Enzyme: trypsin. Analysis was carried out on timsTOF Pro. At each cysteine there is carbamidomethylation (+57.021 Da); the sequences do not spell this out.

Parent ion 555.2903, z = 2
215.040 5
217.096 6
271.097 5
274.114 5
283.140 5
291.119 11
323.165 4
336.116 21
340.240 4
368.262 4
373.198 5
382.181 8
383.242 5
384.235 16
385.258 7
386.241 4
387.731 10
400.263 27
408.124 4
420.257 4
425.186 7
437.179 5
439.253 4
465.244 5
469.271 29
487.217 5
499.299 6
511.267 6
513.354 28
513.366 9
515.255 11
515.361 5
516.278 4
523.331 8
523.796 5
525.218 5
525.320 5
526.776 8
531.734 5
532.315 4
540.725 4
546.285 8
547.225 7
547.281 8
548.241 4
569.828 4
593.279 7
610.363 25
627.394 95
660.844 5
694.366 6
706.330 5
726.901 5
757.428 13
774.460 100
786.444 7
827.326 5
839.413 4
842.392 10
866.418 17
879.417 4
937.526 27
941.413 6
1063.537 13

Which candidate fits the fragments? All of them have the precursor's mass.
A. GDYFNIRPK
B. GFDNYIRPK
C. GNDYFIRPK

The answer is A.

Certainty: 99%
Fragment matches: y3 400.26, y4 513.35, y5 627.39, y6 774.46, y6++ 387.73, y7 937.53, y7++ 469.27, y8++ 526.78, b3 336.12, b7 866.42, y3-NH3 383.24, y5-NH3 610.36, y6-NH3 757.43, precursor-H2O++ 546.29, int(NIR) 384.24